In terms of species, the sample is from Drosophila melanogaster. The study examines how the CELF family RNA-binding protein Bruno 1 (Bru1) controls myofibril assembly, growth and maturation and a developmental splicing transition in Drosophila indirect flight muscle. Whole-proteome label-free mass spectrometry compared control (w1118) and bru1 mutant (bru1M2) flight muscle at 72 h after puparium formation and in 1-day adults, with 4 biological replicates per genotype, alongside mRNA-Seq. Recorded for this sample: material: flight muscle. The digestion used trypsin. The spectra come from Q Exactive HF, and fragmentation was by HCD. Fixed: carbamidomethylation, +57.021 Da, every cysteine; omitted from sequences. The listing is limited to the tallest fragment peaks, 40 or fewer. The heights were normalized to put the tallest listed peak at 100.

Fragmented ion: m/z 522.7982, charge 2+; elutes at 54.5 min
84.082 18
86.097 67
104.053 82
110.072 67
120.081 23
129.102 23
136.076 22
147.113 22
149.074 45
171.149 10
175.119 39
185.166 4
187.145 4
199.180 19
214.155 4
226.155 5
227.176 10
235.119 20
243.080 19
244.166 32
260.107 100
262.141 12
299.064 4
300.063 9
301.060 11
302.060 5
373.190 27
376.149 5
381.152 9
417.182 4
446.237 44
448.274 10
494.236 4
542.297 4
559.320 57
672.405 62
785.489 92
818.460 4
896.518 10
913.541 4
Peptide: MQIILGVDR (prob. 0.99)
Modified residues: none | Chemical formula: C45H81N13O13S | Precursor error: +2.0 ppm | Species: Drosophila melanogaster | Precursor neutral mass: 1043.582 Da
Peak identities: 260.11 b2, 785.49 y7, 104.05 immonium M, 86.10 immonium L/I, 672.41 y6, 559.32 y5, 446.24 y4, 175.12 y1, 373.19 b3, 243.08 b2-NH3, 199.18 internal II-CO, 227.18 internal II, 448.27 y8-H2O 2+, 896.52 y8-NH3, 542.30 y5-NH3, 913.54 y8